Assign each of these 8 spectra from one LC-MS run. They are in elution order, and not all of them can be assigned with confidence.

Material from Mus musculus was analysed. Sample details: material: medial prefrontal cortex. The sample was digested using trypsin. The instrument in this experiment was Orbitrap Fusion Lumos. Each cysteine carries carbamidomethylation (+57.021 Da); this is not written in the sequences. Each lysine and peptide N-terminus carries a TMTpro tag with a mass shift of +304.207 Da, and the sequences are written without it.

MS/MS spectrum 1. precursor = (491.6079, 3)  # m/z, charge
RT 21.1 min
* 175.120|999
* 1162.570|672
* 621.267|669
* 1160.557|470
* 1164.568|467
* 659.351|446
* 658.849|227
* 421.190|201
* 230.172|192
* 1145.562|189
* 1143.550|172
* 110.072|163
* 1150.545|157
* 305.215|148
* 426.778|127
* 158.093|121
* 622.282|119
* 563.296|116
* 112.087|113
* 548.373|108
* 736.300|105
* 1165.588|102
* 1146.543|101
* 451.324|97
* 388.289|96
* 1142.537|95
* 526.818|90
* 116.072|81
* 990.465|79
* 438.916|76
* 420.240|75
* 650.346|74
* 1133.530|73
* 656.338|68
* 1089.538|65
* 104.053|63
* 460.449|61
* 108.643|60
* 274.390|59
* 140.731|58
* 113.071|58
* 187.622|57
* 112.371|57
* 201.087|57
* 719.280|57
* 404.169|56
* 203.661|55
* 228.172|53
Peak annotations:
104.05: M immonium
112.09: R-NH3 immonium
158.09: y(1)-NH3
175.12: y(1)
305.22: tag ion
421.19: y(3)
426.78: b(2)^2
526.82: b(4)^2
621.27: y(5)
719.28: y(6)-NH3
736.30: y(6)
Best match: KDAEMDR
Confidence: 0.60

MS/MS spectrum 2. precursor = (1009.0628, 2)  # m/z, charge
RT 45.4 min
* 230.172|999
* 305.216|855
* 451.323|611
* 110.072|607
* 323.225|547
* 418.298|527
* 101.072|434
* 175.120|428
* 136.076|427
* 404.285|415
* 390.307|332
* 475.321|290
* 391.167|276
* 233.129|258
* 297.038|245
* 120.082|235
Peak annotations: nothing assigned
Best match: unknown

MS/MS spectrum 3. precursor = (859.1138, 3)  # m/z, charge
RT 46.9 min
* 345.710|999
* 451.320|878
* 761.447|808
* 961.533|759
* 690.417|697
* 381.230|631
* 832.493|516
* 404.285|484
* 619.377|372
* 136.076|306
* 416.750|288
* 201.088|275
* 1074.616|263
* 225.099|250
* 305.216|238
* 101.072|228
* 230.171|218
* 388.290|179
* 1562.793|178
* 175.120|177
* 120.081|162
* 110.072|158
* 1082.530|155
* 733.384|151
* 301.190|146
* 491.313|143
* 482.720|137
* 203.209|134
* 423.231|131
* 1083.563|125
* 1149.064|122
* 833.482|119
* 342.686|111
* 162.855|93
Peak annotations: nothing assigned
Best match: no reliable match

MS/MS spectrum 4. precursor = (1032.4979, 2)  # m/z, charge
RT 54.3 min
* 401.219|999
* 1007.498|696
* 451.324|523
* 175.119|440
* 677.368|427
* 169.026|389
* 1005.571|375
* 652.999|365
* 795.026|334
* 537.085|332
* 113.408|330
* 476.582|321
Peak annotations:
175.12: y(1)
401.22: y(3)
677.37: b(3)
Best match: GWEWEGDWVVDPER
Confidence: 0.55

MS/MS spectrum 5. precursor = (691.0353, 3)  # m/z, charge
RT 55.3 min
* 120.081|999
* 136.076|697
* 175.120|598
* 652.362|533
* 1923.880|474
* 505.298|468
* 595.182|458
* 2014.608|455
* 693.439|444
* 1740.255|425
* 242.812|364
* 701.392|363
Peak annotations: nothing assigned
Best match: no reliable match

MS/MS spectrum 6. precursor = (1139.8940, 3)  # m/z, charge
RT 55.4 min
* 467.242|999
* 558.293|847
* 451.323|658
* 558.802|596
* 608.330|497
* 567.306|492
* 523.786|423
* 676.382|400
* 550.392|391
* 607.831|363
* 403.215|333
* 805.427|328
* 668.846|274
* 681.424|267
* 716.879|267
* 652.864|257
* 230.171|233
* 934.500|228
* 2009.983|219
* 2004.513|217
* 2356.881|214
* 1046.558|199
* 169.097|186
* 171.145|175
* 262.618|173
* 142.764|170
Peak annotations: nothing assigned
Best match: no confident match

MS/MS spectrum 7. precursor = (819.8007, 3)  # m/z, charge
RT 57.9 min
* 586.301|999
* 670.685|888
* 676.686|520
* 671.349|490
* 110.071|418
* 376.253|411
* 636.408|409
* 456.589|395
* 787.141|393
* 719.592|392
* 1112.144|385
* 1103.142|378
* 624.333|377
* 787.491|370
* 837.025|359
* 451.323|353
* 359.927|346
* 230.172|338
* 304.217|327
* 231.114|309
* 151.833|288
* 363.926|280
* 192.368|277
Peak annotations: nothing assigned
Best match: unknown

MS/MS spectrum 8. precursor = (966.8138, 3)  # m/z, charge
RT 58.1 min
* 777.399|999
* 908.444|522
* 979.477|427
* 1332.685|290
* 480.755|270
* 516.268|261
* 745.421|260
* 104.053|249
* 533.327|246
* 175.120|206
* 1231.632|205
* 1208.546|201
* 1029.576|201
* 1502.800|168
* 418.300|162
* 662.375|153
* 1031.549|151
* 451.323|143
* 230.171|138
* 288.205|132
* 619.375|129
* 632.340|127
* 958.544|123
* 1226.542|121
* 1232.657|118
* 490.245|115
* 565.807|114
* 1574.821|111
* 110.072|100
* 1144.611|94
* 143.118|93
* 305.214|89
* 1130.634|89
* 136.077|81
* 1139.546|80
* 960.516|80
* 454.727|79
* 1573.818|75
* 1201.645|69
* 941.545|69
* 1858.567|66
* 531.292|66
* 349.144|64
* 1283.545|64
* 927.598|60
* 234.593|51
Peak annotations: nothing assigned
Best match: no reliable match
A peptide near this m/z would explain some peaks: LNEDMACSVAGITSDANVLTNELR/3 at m/z 966.49, with y(1) 175.12, y(2) 288.21, y(4) 531.29, y(5) 632.34, y(6) 745.42, y(11) 1231.63, y(15) 1573.82